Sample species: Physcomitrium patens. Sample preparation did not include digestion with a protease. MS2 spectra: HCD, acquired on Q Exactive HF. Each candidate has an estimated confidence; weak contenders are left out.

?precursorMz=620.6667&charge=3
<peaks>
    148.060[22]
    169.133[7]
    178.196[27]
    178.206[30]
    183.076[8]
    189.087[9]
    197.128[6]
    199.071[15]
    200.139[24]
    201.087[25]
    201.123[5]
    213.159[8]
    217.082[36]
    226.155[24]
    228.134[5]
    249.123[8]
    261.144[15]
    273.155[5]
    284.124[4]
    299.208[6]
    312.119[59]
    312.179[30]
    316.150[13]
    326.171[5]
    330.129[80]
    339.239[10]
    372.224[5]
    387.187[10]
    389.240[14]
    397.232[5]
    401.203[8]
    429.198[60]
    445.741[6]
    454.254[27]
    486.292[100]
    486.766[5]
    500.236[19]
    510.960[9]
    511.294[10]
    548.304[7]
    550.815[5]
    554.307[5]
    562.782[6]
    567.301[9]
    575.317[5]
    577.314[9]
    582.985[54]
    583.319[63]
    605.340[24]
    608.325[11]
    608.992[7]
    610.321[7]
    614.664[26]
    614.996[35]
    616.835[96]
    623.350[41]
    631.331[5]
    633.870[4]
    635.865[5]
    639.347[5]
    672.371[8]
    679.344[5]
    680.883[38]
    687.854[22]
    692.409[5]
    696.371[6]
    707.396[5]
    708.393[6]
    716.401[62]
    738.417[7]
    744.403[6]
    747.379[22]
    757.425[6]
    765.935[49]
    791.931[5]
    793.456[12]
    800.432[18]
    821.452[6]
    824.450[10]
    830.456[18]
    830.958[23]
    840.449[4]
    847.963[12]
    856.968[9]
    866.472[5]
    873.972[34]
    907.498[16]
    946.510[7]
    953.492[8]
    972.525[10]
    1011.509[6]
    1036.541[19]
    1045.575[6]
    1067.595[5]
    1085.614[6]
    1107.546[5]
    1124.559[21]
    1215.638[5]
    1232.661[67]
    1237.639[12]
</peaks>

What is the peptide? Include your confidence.
[Acetyl]-ASEVAKPVENGIHPKLE
Match probability: 0.99

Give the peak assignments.
y1: 148.060
int(PV-CO): 169.133
b2-H2O: 183.076
int(SE-CO): 189.087
int(PV): 197.128
int(SE-H2O): 199.071
int(AK): 200.139
b2: 201.087
int(SE): 217.082
int(KP): 226.155
y2: 261.144
int(VAK): 299.208
b3-H2O: 312.119
y5^2: 312.179
int(SEV): 316.150
int(PVE): 326.171
b3: 330.129
int(PKL): 339.239
int(SEVA): 387.187
y3: 389.240
y7^2: 397.232
a4: 401.203
b4: 429.198
y8-NH3^2: 445.741
y8^2: 454.254
y4: 486.292
b5: 500.236
y14^3: 510.960
y14^3+i: 511.294
b11^2: 562.782
y16^3: 582.985
y16^3+i: 583.319
y5-H2O: 605.340
y11-NH3^2: 608.325
b6-H2O: 610.321
p-H2O^3: 614.664
p-NH3^3: 614.996
y11^2: 616.835
y5: 623.350
y12-NH3^2: 672.371
b13-NH3^2: 679.344
y12^2: 680.883
b13^2: 687.854
y13-H2O^2: 707.396
y13^2: 716.401
y14-NH3^2: 757.425
y14^2: 765.935
y7: 793.456
b15^2: 800.432
y15-H2O^2: 821.452
b8: 824.450
y15^2: 830.456
y15^2+i: 830.958
b16-H2O^2: 847.963
b16^2: 856.968
y16^2: 873.972
y8: 907.498
b9: 953.492
y9: 1036.541
b11: 1124.559
y11-NH3: 1215.638
y11: 1232.661
b12: 1237.639